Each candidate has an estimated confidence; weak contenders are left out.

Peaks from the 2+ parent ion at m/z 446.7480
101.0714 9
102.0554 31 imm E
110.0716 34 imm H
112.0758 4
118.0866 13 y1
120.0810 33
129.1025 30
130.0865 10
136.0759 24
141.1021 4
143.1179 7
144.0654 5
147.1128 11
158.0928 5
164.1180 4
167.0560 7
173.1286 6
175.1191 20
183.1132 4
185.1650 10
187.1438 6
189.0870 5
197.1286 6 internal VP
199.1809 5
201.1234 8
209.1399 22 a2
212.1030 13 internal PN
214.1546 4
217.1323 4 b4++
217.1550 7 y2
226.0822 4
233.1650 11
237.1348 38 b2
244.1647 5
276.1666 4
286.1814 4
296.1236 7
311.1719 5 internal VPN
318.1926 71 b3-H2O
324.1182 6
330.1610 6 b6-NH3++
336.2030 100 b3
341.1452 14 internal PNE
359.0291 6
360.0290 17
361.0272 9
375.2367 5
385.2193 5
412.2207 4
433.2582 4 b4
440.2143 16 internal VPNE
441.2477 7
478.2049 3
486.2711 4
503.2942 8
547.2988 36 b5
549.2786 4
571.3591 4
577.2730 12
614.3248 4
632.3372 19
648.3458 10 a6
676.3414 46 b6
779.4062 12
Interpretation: HVVPNEVV (very high)
Mods: none
Formula: C40H65N11O12
Precursor mass error: +0.0 ppm
Bonds covered: 6 of 7

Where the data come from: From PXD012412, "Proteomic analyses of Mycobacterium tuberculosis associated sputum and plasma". Species listed for the study: Mycobacterium tuberculosis and Homo sapiens. Proteomic survey of sputum and blood plasma from people with active tuberculosis, latent tuberculosis and healthy individuals, aiming to find biomarkers that distinguish infection outcomes. The sample: extract: FASP tryptic digest. The digesting enzyme was trypsin. The instrument in this experiment was Q Exactive; ions were fragmented by HCD.